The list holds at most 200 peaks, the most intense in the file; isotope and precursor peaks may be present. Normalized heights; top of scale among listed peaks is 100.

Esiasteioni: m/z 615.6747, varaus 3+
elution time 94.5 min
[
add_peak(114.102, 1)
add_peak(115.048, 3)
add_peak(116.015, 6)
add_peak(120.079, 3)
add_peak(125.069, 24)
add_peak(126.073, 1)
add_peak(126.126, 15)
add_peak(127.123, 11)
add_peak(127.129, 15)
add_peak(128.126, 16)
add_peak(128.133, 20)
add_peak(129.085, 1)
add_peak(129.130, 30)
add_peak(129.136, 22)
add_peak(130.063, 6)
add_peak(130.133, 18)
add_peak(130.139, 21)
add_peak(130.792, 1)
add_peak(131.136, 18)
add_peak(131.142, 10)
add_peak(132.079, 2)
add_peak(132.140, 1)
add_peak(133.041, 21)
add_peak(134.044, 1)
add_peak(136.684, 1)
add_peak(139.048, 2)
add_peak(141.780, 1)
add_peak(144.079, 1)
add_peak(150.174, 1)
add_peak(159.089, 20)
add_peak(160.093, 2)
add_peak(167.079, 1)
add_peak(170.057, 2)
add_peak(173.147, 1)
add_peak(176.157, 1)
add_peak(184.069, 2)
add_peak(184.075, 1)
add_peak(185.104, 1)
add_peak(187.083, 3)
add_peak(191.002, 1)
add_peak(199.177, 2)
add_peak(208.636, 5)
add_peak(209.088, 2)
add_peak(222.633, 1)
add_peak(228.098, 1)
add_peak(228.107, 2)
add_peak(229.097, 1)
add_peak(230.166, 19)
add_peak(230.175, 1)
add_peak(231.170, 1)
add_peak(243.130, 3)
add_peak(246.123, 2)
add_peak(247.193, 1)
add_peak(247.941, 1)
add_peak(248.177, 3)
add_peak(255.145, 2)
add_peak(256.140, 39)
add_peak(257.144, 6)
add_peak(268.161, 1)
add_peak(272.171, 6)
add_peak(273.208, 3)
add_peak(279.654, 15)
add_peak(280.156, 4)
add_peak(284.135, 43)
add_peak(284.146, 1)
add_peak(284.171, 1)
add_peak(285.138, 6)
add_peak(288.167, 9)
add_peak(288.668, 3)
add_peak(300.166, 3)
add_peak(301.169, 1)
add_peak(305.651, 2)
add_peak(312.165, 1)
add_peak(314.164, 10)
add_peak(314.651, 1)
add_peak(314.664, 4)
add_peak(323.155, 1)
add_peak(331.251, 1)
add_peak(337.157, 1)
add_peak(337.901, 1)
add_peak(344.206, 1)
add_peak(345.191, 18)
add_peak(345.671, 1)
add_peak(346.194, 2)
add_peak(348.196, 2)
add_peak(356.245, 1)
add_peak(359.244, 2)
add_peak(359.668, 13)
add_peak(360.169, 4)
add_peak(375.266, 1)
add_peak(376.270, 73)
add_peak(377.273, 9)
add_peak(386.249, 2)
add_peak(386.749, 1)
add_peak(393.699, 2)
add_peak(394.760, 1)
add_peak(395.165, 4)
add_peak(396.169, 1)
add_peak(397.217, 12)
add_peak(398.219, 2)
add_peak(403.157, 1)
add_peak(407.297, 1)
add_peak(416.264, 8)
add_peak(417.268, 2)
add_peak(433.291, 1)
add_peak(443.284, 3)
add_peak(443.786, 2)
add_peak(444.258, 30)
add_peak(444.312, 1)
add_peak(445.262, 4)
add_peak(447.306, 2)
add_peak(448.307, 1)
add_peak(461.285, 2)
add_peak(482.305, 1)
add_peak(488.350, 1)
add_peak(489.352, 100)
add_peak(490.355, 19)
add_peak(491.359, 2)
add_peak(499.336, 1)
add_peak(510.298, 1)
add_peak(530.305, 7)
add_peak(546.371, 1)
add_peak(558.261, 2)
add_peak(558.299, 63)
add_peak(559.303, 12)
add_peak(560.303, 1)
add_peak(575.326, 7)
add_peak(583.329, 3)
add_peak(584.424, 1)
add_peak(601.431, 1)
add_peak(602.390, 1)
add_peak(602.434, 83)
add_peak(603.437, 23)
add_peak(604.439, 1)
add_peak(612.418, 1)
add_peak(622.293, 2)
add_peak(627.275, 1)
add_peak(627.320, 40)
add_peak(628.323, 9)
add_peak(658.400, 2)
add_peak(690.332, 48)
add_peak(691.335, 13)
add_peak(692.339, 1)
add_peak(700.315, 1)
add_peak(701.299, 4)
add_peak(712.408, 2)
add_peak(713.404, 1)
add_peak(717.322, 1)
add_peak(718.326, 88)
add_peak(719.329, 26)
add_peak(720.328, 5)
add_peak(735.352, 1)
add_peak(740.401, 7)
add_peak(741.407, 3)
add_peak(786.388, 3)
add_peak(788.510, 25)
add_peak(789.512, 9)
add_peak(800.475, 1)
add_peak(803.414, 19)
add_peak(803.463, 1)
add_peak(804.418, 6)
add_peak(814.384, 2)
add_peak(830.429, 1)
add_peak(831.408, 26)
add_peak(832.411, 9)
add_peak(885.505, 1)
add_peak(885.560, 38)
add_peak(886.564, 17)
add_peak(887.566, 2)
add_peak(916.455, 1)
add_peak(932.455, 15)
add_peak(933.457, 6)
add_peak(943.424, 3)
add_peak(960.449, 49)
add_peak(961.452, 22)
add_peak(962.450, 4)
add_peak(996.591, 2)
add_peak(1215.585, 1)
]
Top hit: [TMT6plex]-DVNC[Carbamidomethyl]LEPWLIK[TMT6plex]
ID confidence: very high, 99%
Molecular formula: C79[13C]8H139N17[15N]2O22S | Share of listed intensity explained: 82% | Bonds covered: 10 of 10 | Protein: 3'-5' RNA helicase YTHDC2 (Ythdc2, B2RR83) | Position in protein: 472-482 | Precursor neutral mass: 1844.002 Da | Stretches of unproven order: none
Interpreted peaks:
mz,ion
376.27,y1 +K[TMT6plex]
489.35,y2 +I
602.43,y3 +L
788.51,y4 +W
394.76,y4^2+
885.56,y5 +P
443.28,y5^2+
345.19,b1 +[TMT6plex]-D
444.26,b2 +V
558.30,b3 +N
718.33,b4 +C[Carbamidomethyl]
831.41,b5 +L
960.45,b6 +E
359.24,y1-NH3
584.42,y3-H2O
386.25,y4-NH3^2+
996.59,y6-H2O
700.32,b4-H2O
701.30,b4-NH3
814.38,b5-NH3
943.42,b6-NH3
416.26,a2
530.31,a3
690.33,a4
803.41,a5
932.46,a6
243.13,LE internal
256.14,PW-CO internal
272.17,WL-CO internal
284.14,PW internal
300.17,WL internal
397.22,PWL internal
403.16,C[Carbamidomethyl]LE internal
510.30,PWLI internal
133.04,immonium C(cam)
159.09,immonium W
230.17,cleaved tag
126.13,reporter
127.12,reporter
127.13,reporter
128.13,reporter
128.13,reporter
129.13,reporter
129.14,reporter
130.13,reporter
130.14,reporter
131.14,reporter
131.14,reporter
132.14,reporter isotope
134.04,immonium C(cam) isotope
160.09,immonium W isotope
231.17,cleaved tag isotope
257.14,PW-CO internal isotope
285.14,PW internal isotope
301.17,WL internal isotope
346.19,b1 isotope
377.27,y1 isotope
386.75,y4-NH3^2+ isotope
398.22,PWL internal isotope
417.27,a2 isotope
443.79,y5^2+ isotope
445.26,b2 isotope
490.36,y2 isotope
491.36,y2 2nd isotope
559.30,b3 isotope
560.30,b3 2nd isotope
603.44,y3 isotope
604.44,y3 2nd isotope
691.34,a4 isotope
692.34,a4 2nd isotope
719.33,b4 isotope
720.33,b4 2nd isotope
789.51,y4 isotope
804.42,a5 isotope
832.41,b5 isotope
886.56,y5 isotope
887.57,y5 2nd isotope
933.46,a6 isotope
961.45,b6 isotope
962.45,b6 2nd isotope

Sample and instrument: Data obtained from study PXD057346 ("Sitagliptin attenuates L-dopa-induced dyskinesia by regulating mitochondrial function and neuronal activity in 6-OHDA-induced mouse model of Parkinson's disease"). Derived from Mus musculus. Recorded for this sample: run type: fraction series; material: striatum; mixed conditions: vehicle + L-dopa and sitagliptin + L-dopa; fraction: fraction 07. The enzyme used for digestion was trypsin. The spectra come from Orbitrap Exploris 240, and fragmentation was by HCD.